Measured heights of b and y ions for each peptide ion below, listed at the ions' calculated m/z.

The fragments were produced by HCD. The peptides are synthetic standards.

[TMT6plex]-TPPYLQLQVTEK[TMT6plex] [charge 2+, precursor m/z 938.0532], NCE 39
331.218 | 100 = b1;
376.276 | 53 = y1;
428.271 | 2 = b2;
505.318 | 18 = y2;
606.366 | 38 = y3;
688.387 | 11 = b4;
705.434 | 22 = y4;
724.422 | 2 = y10^2;
772.948 | 39 = y11^2;
801.471 | 6 = b5;
833.493 | 17 = y5;
929.529 | 8 = b6;
946.577 | 16 = y6;
1042.613 | 3 = b7;
1074.636 | 10 = y7;
1170.672 | 4 = b8;
1187.720 | 6 = y8;
1269.740 | 1 = b9;
1350.783 | 2 = y9;
1447.836 | 2 = y10;
1544.889 | 4 = y11

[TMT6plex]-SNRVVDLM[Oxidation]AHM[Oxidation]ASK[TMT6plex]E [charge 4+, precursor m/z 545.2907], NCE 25
405.715 | 32 = y5^2;
450.759 | 37 = b6^2;
456.913 | 37 = b10^3;
505.318 | 11 = y2;
505.925 | 100 = b11^3;
558.615 | 11 = b13^3;
592.350 | 32 = y3;
616.337 | 16 = b9^2;
639.823 | 21 = y9^2;
663.387 | 53 = y4;
684.866 | 32 = b10^2;
697.336 | 5 = y10^2;
796.405 | 5 = y12^2;
810.423 | 11 = y5

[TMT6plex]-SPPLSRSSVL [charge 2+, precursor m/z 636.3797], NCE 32
132.102 | 2 = y1;
231.170 | 7 = y2;
317.202 | 100 = b1;
318.202 | 9 = y3;
414.255 | 1 = b2;
429.756 | 4 = y8^2;
434.266 | 17 = b6^2;
477.782 | 5 = b7^2;
478.282 | 39 = y9^2;
521.298 | 10 = b8^2;
561.336 | 2 = y5;
570.832 | 32 = b9^2;
624.392 | 16 = b4;
648.367 | 3 = y6;
711.424 | 4 = b5;
858.504 | 9 = y8;
955.557 | 76 = y9

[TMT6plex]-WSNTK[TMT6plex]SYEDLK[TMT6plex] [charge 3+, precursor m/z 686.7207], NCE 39
376.276 | 53 = y1;
416.250 | 40 = b1;
489.360 | 100 = y2;
503.282 | 17 = b2;
538.319 | 19 = b5^2;
581.835 | 16 = b6^2;
604.387 | 24 = y3;
617.324 | 14 = b3;
663.366 | 6 = b7^2;
670.895 | 9 = y7^2;
718.372 | 11 = b4;
721.419 | 5 = y8^2;
727.888 | 15 = b8^2;
733.429 | 18 = y4;
778.440 | 10 = y9^2;
785.401 | 80 = b9^2;
821.956 | 34 = y10^2;
841.943 | 12 = b10^2;
896.493 | 12 = y5;
983.525 | 19 = y6

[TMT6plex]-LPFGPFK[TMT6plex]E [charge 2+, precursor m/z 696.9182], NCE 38
343.254 | 100 = b1;
375.223 | 4 = y4^2;
403.734 | 3 = y5^2;
440.307 | 4 = b2;
505.318 | 11 = y2;
525.795 | 8 = y7^2;
587.375 | 6 = b3;
623.392 | 4 = b7^2;
644.397 | 6 = b4;
652.387 | 4 = y3;
749.440 | 18 = y4;
806.461 | 33 = y5;
888.518 | 2 = b6;
953.529 | 11 = y6;
1050.582 | 73 = y7

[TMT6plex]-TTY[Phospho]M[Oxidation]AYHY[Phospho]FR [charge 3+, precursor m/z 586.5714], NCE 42
175.119 | 77 = y1;
322.187 | 32 = y2;
331.218 | 22 = b1;
351.642 | 99 = y4^2;
432.266 | 61 = b2;
433.173 | 14 = y5^2;
565.217 | 100 = y3;
675.295 | 53 = b3;
702.276 | 95 = y4;
822.331 | 5 = b4;
865.339 | 30 = y5;
893.368 | 4 = b5;
936.376 | 13 = y6

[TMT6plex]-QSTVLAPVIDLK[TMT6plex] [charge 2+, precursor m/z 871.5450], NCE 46
358.229 | 69 = b1;
376.276 | 49 = y1;
445.261 | 52 = b2;
489.360 | 65 = y2;
546.308 | 100 = b3;
604.387 | 15 = y3;
645.377 | 69 = b4;
717.471 | 8 = y4;
758.461 | 40 = b5;
816.539 | 1 = y5;
829.498 | 13 = b6;
913.592 | 7 = y6;
984.629 | 2 = y7

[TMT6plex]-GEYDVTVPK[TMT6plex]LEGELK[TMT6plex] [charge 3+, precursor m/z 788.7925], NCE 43
287.192 | 14 = b1;
376.276 | 23 = y1;
416.234 | 27 = b2;
489.360 | 11 = y2;
579.298 | 10 = b3;
618.402 | 2 = y3;
675.424 | 9 = y4;
686.434 | 3 = y8^2;
694.325 | 100 = b4;
793.393 | 17 = b5;
804.466 | 5 = y5;
894.441 | 17 = b6;
917.551 | 5 = y6;
993.509 | 4 = b7;
1371.861 | 1 = y8

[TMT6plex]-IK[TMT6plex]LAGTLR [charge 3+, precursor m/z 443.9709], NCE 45
175.119 | 100 = y1;
288.203 | 9 = y2;
343.254 | 23 = b1;
350.760 | 31 = b2^2;
389.251 | 3 = y3;
407.302 | 26 = b3^2;
442.820 | 26 = b4^2;
446.272 | 10 = y4;
471.331 | 33 = b5^2;
494.329 | 4 = y7^2;
517.309 | 15 = y5;
521.855 | 3 = b6^2;
578.397 | 2 = b7^2;
630.393 | 12 = y6;
884.633 | 1 = b4;
941.655 | 1 = b5;
987.651 | 1 = y7

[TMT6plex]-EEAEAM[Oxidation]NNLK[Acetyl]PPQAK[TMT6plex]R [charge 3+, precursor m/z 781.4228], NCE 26
175.119 | 9 = y1;
359.213 | 12 = b1;
463.293 | 100 = y6^2;
488.255 | 14 = b2;
548.345 | 15 = y7^2;
559.292 | 5 = b3;
604.887 | 8 = y8^2;
661.909 | 8 = y9^2;
688.335 | 15 = b4;
709.345 | 3 = b10^2;
718.930 | 7 = y10^2;
759.372 | 15 = b5;
792.448 | 3 = y11^2;
827.967 | 10 = y12^2;
892.488 | 3 = y13^2;
906.408 | 6 = b6;
925.578 | 79 = y6;
928.007 | 6 = y14^2;
992.528 | 3 = y15^2;
1020.451 | 4 = b7;
1084.575 | 6 = b15^2;
1095.684 | 8 = y7;
1134.494 | 4 = b8;
1247.578 | 9 = b9;
1417.683 | 6 = b10

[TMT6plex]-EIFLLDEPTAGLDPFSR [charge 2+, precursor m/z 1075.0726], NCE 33
175.119 | 4 = y1;
262.151 | 1 = y2;
359.213 | 18 = b1;
472.297 | 16 = b2;
506.272 | 100 = y4;
619.365 | 16 = b3;
621.299 | 1 = y5;
732.449 | 14 = b4;
791.405 | 2 = y7;
845.533 | 8 = b5;
960.560 | 15 = b6;
1060.542 | 8 = y10;
1089.603 | 9 = b7;
1189.585 | 6 = y11;
1304.612 | 3 = y12;
1417.696 | 2 = y13;
1530.780 | 1 = y14;
1643.873 | 3 = b13

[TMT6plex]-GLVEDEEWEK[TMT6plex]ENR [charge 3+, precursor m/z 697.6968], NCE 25
175.119 | 17 = y1;
289.162 | 32 = y2;
388.235 | 20 = y4^2;
400.276 | 4 = b2;
499.344 | 8 = b3;
545.796 | 43 = y6^2;
610.317 | 25 = y7^2;
628.387 | 8 = b4;
674.838 | 100 = y8^2;
732.352 | 14 = y9^2;
743.414 | 54 = b5;
837.443 | 10 = b10^2;
846.407 | 10 = y11^2;
872.456 | 14 = b6;
901.964 | 67 = b11^2;
902.949 | 13 = y12^2;
958.986 | 27 = b12^2;
1001.499 | 22 = b7;
1187.578 | 4 = b8;
1316.621 | 7 = b9